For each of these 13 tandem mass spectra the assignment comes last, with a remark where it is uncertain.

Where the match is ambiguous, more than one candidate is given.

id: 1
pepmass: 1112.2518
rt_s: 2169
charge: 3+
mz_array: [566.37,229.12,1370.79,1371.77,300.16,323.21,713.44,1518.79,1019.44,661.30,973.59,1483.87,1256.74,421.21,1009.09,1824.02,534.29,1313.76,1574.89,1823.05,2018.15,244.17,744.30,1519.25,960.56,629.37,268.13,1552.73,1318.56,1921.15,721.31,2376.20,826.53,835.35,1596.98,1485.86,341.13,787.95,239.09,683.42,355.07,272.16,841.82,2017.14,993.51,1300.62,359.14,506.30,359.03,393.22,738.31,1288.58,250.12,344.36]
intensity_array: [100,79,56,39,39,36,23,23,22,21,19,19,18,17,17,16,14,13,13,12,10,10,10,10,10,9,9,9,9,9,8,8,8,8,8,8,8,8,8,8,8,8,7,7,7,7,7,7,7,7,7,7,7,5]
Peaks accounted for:
- y2 +PK, 244.17
- y5 +PPK, 566.37
- y6 +F, 713.44
- y7 +I, 826.53
- y8 +F, 973.59
- y11 +PSV, 1256.74
- y12 +G, 1313.76
- y13 +G, 1370.79
- y14 +L, 1483.87
- y17 +PEL, 1823.05
- y18 2+ +P, 960.56
- y19 +P, 2017.14
- y19 2+, 1009.09
- b2 +(+27.99)-TV, 229.12
- b3 +A, 300.16
- b12, 1318.56
- a3, 272.16
- int. PPK, 323.21
- int. PTC(+57.02)-H2O, 341.13
- int. PTC(+57.02), 359.14
- int. PPPE, 421.21
- int. PPPEL, 534.29
- y19 13C, 2018.15
Plausible peptides:
  (+27.99)-TVAPSTC(+57.02)SKPTC(+57.02)PPPELLGGPSVFIFPPKPK - 0.60
  T(+27.99)VAPSTC(+57.02)SKPTC(+57.02)PPPELLGGPSVFIFPPKPK - 0.30
Observed mass: 3333.734 Da

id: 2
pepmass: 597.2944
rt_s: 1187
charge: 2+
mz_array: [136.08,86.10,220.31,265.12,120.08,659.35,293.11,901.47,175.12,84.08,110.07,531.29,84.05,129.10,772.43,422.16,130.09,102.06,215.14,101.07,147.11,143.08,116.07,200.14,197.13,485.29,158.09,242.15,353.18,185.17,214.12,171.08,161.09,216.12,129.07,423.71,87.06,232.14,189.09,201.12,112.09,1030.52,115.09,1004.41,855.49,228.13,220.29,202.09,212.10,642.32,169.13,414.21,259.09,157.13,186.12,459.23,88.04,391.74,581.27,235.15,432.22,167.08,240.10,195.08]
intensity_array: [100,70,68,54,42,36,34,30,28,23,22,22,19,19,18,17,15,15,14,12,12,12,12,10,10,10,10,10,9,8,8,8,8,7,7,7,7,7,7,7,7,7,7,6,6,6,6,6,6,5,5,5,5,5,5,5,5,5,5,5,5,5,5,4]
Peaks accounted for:
- y1 +R, 175.12
- y2 +G, 232.14
- y4 +T(+27.99)A, 432.22
- y5 +V, 531.29
- y6 +Q, 659.35
- y7 +L, 772.43
- y8 +E, 901.47
- y9 +E, 1030.52
- b2 +YE, 293.11
- b3 +E, 422.16
- y1-NH3, 158.09
- y4-H2O, 414.21
- y6-NH3, 642.32
- a2, 265.12
- int. AG, 129.07
- int. QV-CO, 200.14
- int. QV, 228.13
- int. LQ, 242.15
- int. EE, 259.09
- imm E-H2O, 84.05
- imm L/I, 86.10
- imm Q, 101.07
- imm E, 102.06
- imm R-NH3, 112.09
- imm Y, 136.08
Plausible peptides:
  YEELQVT(+27.99)AGR - 0.85
  none of these - 0.15
Mods: formylation on T7 | Intensity explained: 56% | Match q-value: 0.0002 | Observed mass: 1192.574 Da

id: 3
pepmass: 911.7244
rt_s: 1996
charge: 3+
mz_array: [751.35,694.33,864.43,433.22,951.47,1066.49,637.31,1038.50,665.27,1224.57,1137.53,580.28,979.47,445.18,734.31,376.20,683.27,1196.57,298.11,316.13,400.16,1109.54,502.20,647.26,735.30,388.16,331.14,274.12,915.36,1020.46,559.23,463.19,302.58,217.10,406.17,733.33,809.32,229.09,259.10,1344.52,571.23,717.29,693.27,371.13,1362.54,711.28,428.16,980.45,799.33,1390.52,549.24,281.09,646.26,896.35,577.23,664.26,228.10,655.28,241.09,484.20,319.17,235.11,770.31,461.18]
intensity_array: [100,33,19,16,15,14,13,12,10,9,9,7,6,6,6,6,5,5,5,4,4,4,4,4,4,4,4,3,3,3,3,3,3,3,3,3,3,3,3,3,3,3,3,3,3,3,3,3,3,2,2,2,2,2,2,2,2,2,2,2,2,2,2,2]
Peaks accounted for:
- y3 +GSR, 319.17
- y4 +G, 376.20
- y5 +G, 433.22
- y6 +F, 580.28
- y7 +G, 637.31
- y8 +G, 694.33
- y9 +G, 751.35
- y10 +L, 864.43
- y11 +S, 951.47
- y12 +S, 1038.50
- y13 +A, 1109.54
- y14 +S(+27.99), 1224.57
- b4, 229.09
- b5 +S, 316.13
- b6 +F, 463.19
- b8 +GY, 683.27
- b9 +S, 770.31
- b17, 1362.54
- y9-H2O, 733.33
- y9-NH3, 734.31
- b5-H2O, 298.11
- b6-H2O, 445.18
- b7-H2O, 502.20
- b8-H2O, 665.27
- b10-H2O, 915.36
- b17-H2O, 1344.52
- a8, 655.28
- int. SF-H2O, 217.10
- int. SF, 235.11
- int. GGGS, 259.10
Plausible peptides:
  GGGGSFGYSYGGGSGGGFS(+27.99)ASSLGGGFGGGSR - 0.35
  GGGGSFGYSYGGGSGGGFSAS(+27.99)SLGGGFGGGSR - 0.25
  GGGGSFGYSYGGGS(+27.99)GGGFSASSLGGGFGGGSR - 0.10
  GGGGSFGYSYGGGSGGGFSASS(+27.99)LGGGFGGGSR - 0.10
  none of these - 0.20
Observed mass: 2732.151 Da

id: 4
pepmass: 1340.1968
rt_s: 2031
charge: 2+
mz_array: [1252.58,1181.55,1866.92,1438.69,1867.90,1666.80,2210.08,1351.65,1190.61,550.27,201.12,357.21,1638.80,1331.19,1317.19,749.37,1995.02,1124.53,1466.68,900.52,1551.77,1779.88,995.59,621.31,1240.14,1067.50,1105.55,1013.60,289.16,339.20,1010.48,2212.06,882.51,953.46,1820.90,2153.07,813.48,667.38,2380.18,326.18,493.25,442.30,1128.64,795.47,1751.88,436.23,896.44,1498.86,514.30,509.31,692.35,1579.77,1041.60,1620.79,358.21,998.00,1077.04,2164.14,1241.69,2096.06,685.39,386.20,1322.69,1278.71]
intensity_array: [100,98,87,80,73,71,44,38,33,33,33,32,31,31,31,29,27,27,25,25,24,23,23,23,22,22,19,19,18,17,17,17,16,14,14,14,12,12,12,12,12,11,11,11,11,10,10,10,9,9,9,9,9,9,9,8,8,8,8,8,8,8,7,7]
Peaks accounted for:
- y3 +GGR, 289.16
- y4 +F, 436.23
- y5 +G, 493.25
- y6 +G, 550.27
- y7 +A, 621.31
- y8 +A, 692.35
- y9 +G, 749.37
- y10 +F, 896.44
- y11 +G, 953.46
- y12 +G, 1010.48
- y13 +G, 1067.50
- y14 +G, 1124.53
- y15 +G, 1181.55
- y16 +A, 1252.58
- y17 +V, 1351.65
- y18 +S, 1438.69
- y19 +I, 1551.77
- y20 +S(+27.99), 1666.80
- y21 +I, 1779.88
- y22 +S, 1866.92
- y23 +K, 1995.02
- y23 2+, 998.00
- y24 +T, 2096.06
- y25 +G, 2153.07
- y25 2+, 1077.04
- y26 +G, 2210.08
- y26 2+, 1105.55
- y28 +GL, 2380.18
- y28 2+, 1190.61
- y29 2+ +V, 1240.14
- b2 +SL, 201.12
- b4 +VG, 357.21
- b8, 685.39
- b9 +K, 813.48
- b10 +S, 900.52
- b11 +I, 1013.60
- b12 +S(+27.99), 1128.64
- b16, 1498.86
- b4-H2O, 339.20
- b6-H2O, 509.31
- b8-H2O, 667.38
- b9-H2O, 795.47
- b10-H2O, 882.51
- b11-H2O, 995.59
- precursor-H2O 2+, 1331.19
Plausible peptides:
  SLVGLGGTKSIS(+27.99)ISVAGGGGGFGAAGGFGGR - 0.85
  none of these - 0.15
Mods: formylation on S12 | Intensity explained: 80% | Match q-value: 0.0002 | Observed mass: 2678.379 Da

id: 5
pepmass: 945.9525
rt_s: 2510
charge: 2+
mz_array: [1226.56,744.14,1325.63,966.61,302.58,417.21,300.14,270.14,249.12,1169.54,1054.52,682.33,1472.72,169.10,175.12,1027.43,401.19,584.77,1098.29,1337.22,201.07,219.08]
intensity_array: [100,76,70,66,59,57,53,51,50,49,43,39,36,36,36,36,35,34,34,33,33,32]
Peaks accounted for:
- y5, 682.33
- y9, 1054.52
- y10 +N(+0.98), 1169.54
- y11 +G, 1226.56
- y12 +V, 1325.63
- y13 +F, 1472.72
- b2 +MS, 219.08
- b2-H2O, 201.07
- b3-H2O, 300.14
- b4-H2O, 401.19
Plausible peptides:
  MSVTFVGN(+0.98)STAIQEMFK - 0.90
Mods: deamidation on N8 | Intensity explained: 46% | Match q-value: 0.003 | Observed mass: 1889.890 Da

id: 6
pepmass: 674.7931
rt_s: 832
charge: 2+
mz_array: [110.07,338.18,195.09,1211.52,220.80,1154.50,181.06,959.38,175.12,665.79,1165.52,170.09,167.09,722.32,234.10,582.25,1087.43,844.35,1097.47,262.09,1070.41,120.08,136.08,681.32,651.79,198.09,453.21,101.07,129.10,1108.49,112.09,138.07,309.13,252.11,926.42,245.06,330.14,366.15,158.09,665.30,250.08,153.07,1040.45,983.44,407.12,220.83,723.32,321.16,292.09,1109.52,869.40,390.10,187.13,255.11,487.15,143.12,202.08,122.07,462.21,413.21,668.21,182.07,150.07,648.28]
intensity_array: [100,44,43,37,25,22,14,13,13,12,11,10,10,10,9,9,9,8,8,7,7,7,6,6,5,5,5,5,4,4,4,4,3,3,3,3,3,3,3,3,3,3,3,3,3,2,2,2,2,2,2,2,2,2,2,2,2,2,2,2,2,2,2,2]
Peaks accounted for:
- y1 +R, 175.12
- y7, 665.30
- y8 +G, 722.32
- y9 +F, 869.40
- y10 +G, 926.42
- y11 +G, 983.44
- y12 +G, 1040.45
- y13 +G, 1097.47
- y14 +G, 1154.50
- y15 +G, 1211.52
- b2 +HG, 195.09
- b3 +G, 252.11
- b4 +G, 309.13
- b5 +G, 366.15
- y1-NH3, 158.09
- y3-NH3, 330.14
- y7-NH3, 648.28
- b3-H2O, 234.10
- a2, 167.09
- precursor-H2O 2+, 665.79
- imm H, 110.07
- imm R-NH3, 112.09
- imm F, 120.08
Plausible peptides:
  HGGGGGGFGGGGFGS(+27.99)R - 0.80
  none of these - 0.20
Observed mass: 1347.572 Da

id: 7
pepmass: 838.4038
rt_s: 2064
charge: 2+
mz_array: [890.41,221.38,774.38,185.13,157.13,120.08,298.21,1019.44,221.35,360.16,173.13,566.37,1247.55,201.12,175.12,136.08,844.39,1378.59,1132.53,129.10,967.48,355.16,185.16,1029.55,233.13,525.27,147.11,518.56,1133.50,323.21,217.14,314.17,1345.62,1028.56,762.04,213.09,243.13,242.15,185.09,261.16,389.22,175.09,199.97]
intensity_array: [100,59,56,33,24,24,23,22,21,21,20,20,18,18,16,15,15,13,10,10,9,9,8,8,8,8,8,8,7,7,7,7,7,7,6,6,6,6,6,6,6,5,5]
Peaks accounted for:
- y1 +R, 175.12
- y3 +S(+27.99)V, 389.22
- y8, 890.41
- y9 +E, 1019.44
- y10 +L, 1132.53
- y11 +D, 1247.55
- y12 +M, 1378.59
- b2 +AI, 185.13
- b3 +L, 298.21
- a2, 157.13
- int. LMD, 360.16
Plausible peptides:
  AILMDLEPGTMDS(+27.99)VR - 0.80
  AILMDLEPGT(+27.99)MDSVR - 0.05
  none of these - 0.15
Observed mass: 1674.793 Da

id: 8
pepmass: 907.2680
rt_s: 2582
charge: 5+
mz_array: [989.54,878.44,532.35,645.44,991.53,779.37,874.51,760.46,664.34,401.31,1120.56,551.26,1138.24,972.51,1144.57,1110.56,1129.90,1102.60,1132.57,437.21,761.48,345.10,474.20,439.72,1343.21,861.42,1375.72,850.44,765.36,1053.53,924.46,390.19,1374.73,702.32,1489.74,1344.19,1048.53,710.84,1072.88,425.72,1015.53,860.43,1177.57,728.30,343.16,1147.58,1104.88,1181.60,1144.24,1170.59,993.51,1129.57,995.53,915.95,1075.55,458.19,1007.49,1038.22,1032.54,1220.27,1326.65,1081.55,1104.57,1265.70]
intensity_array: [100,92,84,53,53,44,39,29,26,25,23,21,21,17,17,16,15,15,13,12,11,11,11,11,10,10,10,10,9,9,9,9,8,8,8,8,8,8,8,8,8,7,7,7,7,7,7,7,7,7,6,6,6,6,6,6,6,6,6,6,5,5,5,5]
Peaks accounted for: -
Plausible peptides: no confident match
Observed mass: 4531.304 Da

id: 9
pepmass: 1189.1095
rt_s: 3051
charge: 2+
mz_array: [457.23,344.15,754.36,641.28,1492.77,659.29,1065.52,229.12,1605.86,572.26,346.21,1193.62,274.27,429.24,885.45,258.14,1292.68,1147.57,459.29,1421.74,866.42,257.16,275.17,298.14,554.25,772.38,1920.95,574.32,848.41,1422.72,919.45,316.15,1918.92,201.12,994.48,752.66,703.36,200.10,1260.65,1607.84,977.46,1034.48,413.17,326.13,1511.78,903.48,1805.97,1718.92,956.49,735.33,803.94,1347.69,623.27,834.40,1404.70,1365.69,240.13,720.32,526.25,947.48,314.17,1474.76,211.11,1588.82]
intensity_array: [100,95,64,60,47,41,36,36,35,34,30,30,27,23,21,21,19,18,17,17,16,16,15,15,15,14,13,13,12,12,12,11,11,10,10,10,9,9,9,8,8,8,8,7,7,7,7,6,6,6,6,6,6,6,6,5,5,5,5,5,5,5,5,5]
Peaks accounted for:
- y2 +QK, 275.17
- y3 +A, 346.21
- y4 +I, 459.29
- y5 +D, 574.32
- y6 +E, 703.36
- y7 +Y, 866.42
- y8 +Q, 994.48
- y9 +A, 1065.52
- y10 +K, 1193.62
- y11 +V, 1292.68
- y12 +E, 1421.74
- y13 +A, 1492.77
- y14 +I, 1605.86
- y15 +I, 1718.92
- y16 +S, 1805.97
- y16 2+, 903.48
- b2 +(+27.99)-SL, 229.12
- b3 +D, 344.15
- b4 +L, 457.23
- b5 +D, 572.26
- b6 +S, 659.29
- b7 +I, 772.38
- b8 +I, 885.45
- b9 +A, 956.49
- b14, 1511.78
- b17 +YED, 1918.92
- y2-H2O, 257.16
- y2-NH3, 258.14
- y7-H2O, 848.41
- y8-NH3, 977.46
- y12-NH3, 1404.70
- y13-H2O, 1474.76
- y14-NH3, 1588.82
- b2-H2O, 211.11
- b3-H2O, 326.13
- b5-H2O, 554.25
- b6-H2O, 641.28
- b7-H2O, 754.36
- a2, 201.12
- a3, 316.15
- a4, 429.24
- int. AQ, 200.10
- int. IAE, 314.17
Plausible peptides:
  (+27.99)-SLDLDSIIAEVKAQYEDIAQK - 0.85
  none of these - 0.15
Mods: formylation on the N-terminus | Intensity explained: 83% | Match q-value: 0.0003 | Observed mass: 2376.204 Da

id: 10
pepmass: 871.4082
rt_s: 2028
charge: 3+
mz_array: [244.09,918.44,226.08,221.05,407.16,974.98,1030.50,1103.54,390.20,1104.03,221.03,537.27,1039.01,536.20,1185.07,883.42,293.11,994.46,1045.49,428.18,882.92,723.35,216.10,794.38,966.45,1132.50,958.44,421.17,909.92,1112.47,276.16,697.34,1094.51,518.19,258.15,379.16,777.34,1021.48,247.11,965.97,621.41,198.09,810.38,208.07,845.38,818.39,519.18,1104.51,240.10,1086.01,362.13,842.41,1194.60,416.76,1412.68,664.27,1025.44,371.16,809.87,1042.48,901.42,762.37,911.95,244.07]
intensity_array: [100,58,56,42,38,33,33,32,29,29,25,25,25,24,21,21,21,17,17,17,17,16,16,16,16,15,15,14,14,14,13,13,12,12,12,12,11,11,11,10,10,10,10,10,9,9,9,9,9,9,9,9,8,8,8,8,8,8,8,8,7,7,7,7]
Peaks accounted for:
- y2 +EK, 276.16
- y3 +N, 390.20
- y4 +F, 537.27
- y5 +W, 723.35
- y6 +A, 794.38
- y8 +AE, 994.46
- y11 2+ +RKD, 697.34
- y13 2+ +QN, 818.39
- y14 2+ +E, 882.92
- y15 2+ +A, 918.44
- y16 2+ +L, 974.98
- y17 2+ +Q, 1039.01
- y18 2+ +E, 1103.54
- y19 2+ +Y, 1185.07
- b2 +(+27.99)-SQ, 244.09
- b3 +Y, 407.16
- b4 +E, 536.20
- b5 +Q, 664.27
- b6 +L, 777.34
- b13 2+, 809.87
- b14 2+ +A, 845.38
- b15 2+ +E, 909.92
- y2-H2O, 258.15
- y16-H2O 2+, 965.97
- y16-NH3 2+, 966.45
- y17-NH3 2+, 1030.50
- y18-H2O 2+, 1094.51
- b2-H2O, 226.08
- b4-H2O, 518.19
- b4-NH3, 519.18
- a2, 216.10
- a3, 379.16
- int. YE, 293.11
- int. QYE, 421.17
- b13 2+ 13C, 810.38
- y14 2+ 13C, 883.42
Plausible peptides:
  (+27.99)-SQYEQLAEQNRKDAEAWFNEK - 0.80
  S(+27.99)QYEQLAEQNRKDAEAWFNEK - 0.10
Observed mass: 2611.203 Da

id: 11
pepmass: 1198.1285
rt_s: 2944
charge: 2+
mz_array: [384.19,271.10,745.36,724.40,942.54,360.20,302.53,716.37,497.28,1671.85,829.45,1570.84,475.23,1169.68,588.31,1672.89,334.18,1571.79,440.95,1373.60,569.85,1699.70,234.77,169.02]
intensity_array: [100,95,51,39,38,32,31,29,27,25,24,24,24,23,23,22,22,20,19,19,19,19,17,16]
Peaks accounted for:
- y3 +NAR, 360.20
- y4 +D, 475.23
- y5 +I, 588.31
- y6 +Q, 716.37
- y7 +L, 829.45
- y8 +L, 942.54
- y10 +NI, 1169.68
- b2 +(+27.99)-NQ, 271.10
- b3 +I, 384.19
- b4 +L, 497.28
- b6 +NL, 724.40
Plausible peptides:
  (+27.99)-NQILNLTTDNANILLQIDNAR - 0.90
Mods: formylation on the N-terminus | Intensity explained: 60% | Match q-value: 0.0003 | Observed mass: 2394.242 Da

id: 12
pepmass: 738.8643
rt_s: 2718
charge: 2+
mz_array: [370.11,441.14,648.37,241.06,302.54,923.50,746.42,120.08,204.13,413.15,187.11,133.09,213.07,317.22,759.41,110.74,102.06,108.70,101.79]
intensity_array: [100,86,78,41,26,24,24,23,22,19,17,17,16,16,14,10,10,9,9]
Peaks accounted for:
- y2 +GK, 204.13
- y3 +L, 317.22
- y6 +PSF, 648.37
- y8 +FQ, 923.50
- b2 +C(+39.99)P, 241.06
- b3 +E, 370.11
- b4 +A, 441.14
- y2-NH3, 187.11
- y7-NH3, 759.41
- a2, 213.07
- a4, 413.15
- imm E, 102.06
- imm F, 120.08
Plausible peptides:
  C(+39.99)PEALFQPSFLGK - 0.75
  none of these - 0.25
Observed mass: 1475.714 Da

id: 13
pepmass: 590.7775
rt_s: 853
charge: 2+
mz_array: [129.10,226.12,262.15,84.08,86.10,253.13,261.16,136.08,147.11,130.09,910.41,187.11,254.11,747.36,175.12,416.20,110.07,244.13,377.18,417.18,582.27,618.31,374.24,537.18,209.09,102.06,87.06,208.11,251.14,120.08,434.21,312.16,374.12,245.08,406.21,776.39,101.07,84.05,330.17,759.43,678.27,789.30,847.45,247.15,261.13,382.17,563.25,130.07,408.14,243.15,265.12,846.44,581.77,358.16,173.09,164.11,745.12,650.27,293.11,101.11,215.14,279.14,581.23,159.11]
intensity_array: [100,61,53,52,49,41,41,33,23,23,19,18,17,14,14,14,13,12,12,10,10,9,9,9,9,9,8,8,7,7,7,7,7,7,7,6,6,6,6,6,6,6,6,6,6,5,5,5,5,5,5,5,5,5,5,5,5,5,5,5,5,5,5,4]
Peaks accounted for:
- y1 +K, 147.11
- y2 +N, 261.16
- y3 +I, 374.24
- y5 +DE, 618.31
- y6 +E, 747.36
- y7 +Y, 910.41
- b3 +(+27.99)-NKY, 434.21
- b4 +E, 563.25
- b5 +D, 678.27
- y1-H2O, 129.10
- y1-NH3, 130.09
- y2-NH3, 244.13
- b2-H2O, 253.13
- b2-NH3, 254.11
- b3-H2O, 416.20
- b3-NH3, 417.18
- b6-H2O, 789.30
- a2, 243.15
- a3, 406.21
- precursor-H2O 2+, 581.77
- precursor-NH3 2+, 582.27
- int. ED, 245.08
- int. YE-CO, 265.12
- int. YE, 293.11
- int. DEI, 358.16
- int. EDE, 374.12
- int. YED, 408.14
- int. YEDE, 537.18
- imm E-H2O, 84.05
- imm K-NH3, 84.08
- imm L/I, 86.10
- imm N, 87.06
- imm K, 101.11
- imm E, 102.06
- imm Y, 136.08
Plausible peptides:
  (+27.99)-NKYEDEINK - 0.90
Mods: formylation on the N-terminus | Intensity explained: 66% | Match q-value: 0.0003 | Observed mass: 1179.540 Da

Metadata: Sample source (organism): Toxoplasma gondii RH. Experimental condition: strain: RH TIR1; material: tachyzoites grown in human foreskin fibroblasts; genotype: VMP1 auxin-inducible degron, HA-tagged; treatment: no auxin (IAA); time: 48 h post-infection; extract: anti-HA immunoprecipitate. For digestion, trypsin was used. Fragmentation was carried out by HCD, with Q Exactive HF as the instrument.